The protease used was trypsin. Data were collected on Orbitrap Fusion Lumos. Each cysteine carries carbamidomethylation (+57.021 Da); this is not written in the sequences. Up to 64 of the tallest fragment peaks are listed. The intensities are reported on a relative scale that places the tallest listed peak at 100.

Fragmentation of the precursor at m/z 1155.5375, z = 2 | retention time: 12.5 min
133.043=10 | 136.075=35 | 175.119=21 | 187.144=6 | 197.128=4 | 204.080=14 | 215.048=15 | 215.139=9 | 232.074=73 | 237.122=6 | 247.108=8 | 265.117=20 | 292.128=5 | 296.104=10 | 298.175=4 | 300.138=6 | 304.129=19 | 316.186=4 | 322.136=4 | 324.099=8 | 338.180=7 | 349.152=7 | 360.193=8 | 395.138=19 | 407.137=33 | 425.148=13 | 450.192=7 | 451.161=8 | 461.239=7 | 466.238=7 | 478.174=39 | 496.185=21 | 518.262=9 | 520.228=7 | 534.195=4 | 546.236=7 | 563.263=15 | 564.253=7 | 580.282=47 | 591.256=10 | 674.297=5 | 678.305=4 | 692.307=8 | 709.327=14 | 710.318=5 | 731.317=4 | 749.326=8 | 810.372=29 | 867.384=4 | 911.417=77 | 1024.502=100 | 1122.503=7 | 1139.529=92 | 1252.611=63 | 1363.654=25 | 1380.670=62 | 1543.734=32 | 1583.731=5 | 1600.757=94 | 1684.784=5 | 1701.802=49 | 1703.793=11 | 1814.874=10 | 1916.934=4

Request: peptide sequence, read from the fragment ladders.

The neutral mass calculated from the precursor m/z 1155.5375 and charge 2+ is 2309.060 Da.

y series, read from the C-terminus, beginning at water plus a proton (19.018):
y1 175.119: +156.101 = R
y2 338.180: +163.061 = Y
y3 466.238: +128.058 = Q
y4 580.282: +114.044 = N
y5 709.327: +129.045 = E
y6 810.372: +101.045 = T
y7 911.417: +101.045 = T
y8 1024.502: +113.085 = L/I
y9 1139.529: +115.027 = D
y10 1252.611: +113.082 = L/I
y11 1380.670: +128.059 = Q
y12 1543.734: +163.064 = Y
y13 1600.757: +57.023 = G
y14 1701.802: +101.045 = T
y15 1814.874: +113.072 = L/I
End of the y ladder to MH+: 495.19 = a gap (residues unknown)

b-ion series, N-terminus onward, starting at 1.007 (a proton):
b2 232.074: +231.067 = possibly A + C(+57.02) (order not shown)
b3 395.138: +163.064 = Y
b4 496.185: +101.047 = T
b6 710.318: +214.133 = possibly L/I + T (order not shown)

Result: [gap 231.067]YTLTGYQLDLTTENQYR, incomplete where a mass is shown. Each L may be isoleucine.

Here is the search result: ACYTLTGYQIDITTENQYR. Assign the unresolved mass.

231.067 = AC[+57.0215] (calculated 231.068)
The whole peptide comes to 2309.063 Da, against 2309.060 measured.

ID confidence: confident
Ions assigned: 175.12: y1+ | 338.18: y2+ | 466.24: y3+ | 580.28: y4+ | 709.33: y5+ | 810.37: y6+ | 911.42: y7+ | 1024.50: y8+ | 1139.53: y9+ | 1252.61: y10+ | 1380.67: y11+ | 1543.73: y12+ | 1600.76: y13+ | 1701.80: y14+ | 1814.87: y15+ | 232.07: b2+ | 395.14: b3+ | 496.19: b4+ | 710.32: b6+ | 1122.50: y9-NH3+ | 1363.65: y11-NH3+ | 1684.78: y14-NH3+ | 478.17: b4-H2O+ | 591.26: b5-H2O+ | 692.31: b6-H2O+ | 749.33: b7-H2O+ | 1583.73: b14-H2O+ | 204.08: a2+ | 187.14: int(TL-CO) | 197.13: int(TL-H2O) | 215.14: int(TL) | 237.12: int(YT-CO) | 247.11: int(YT-H2O) | 265.12: int(YT) | 292.13: int(YQ) | 296.10: int(CY-CO) | 298.18: int(TLT-H2O) | 304.13: int(TGY-H2O) | 316.19: int(TLT) | 322.14: int(TGY) | 324.10: int(CY) | 349.15: int(GYQ) | 407.14: int(CYT-H2O) | 425.15: int(CYT) | 133.04: immonium C(cam) | 136.08: immonium Y